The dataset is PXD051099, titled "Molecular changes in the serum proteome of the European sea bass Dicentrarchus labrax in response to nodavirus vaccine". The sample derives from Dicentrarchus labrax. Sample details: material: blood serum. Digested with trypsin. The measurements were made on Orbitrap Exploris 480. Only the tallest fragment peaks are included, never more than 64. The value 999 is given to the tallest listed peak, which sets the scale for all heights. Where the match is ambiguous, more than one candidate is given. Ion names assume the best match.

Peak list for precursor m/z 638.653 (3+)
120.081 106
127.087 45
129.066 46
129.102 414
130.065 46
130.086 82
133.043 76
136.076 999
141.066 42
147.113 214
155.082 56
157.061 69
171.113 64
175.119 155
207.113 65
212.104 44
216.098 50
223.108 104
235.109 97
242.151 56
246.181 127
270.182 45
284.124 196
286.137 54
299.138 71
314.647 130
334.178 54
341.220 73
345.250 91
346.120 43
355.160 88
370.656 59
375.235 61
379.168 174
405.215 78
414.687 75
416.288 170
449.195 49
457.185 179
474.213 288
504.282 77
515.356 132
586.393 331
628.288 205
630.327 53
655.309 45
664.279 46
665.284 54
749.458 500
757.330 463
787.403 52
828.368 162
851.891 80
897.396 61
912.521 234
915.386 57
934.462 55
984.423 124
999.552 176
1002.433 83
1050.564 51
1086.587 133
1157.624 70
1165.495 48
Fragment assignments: 127.087 = int(PG-CO), 129.102 = y1-H2O, 130.086 = y1-NH3, 133.043 = Imm-C(cam), 136.076 = Imm-Y, 147.113 = y1, 155.082 = int(PG), 171.113 = int(AV), 207.113 = int(YA-CO), 212.104 = int(NP), 235.109 = int(YA), 242.151 = int(AVA), 246.181 = y2, 270.182 = int(VAV), 284.124 = int(PGE), 286.137 = b5(2+), 314.647 = b6(2+), 334.178 = int(YAV), 341.220 = int(AVAV), 345.250 = y3, 346.120 = int(C[Carbamidomethyl]AN), 355.160 = int(PGEA), 370.656 = b7-NH3(2+), 375.235 = y7(2+), 379.168 = b7(2+), 405.215 = int(YAVA), 414.687 = b8(2+), 416.288 = y4, 449.195 = b9-H2O(2+), 457.185 = b4-NH3, 474.213 = b4, 515.356 = y5, 586.393 = y6, 628.288 = b6, 749.458 = y7, 757.330 = b7, 828.368 = b8, 897.396 = b9-H2O, 912.521 = y8, 984.423 = b10-H2O, 999.552 = y9, 1002.433 = b10, 1086.587 = y10, 1157.624 = y11, 1165.495 = b11
ID: KC[Carbamidomethyl]ANPGEASSYYAVAVVK
Conf.: 0.99
Calculated monoisotopic mass: 1912.9353 Da | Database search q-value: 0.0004 | Protein: Serotransferrin (C3TVB1) | Position in protein: 419-436 | Observed mass: 1912.937 Da | Specificity: one end was not made by the enzyme | Order taken from the database: K1-N4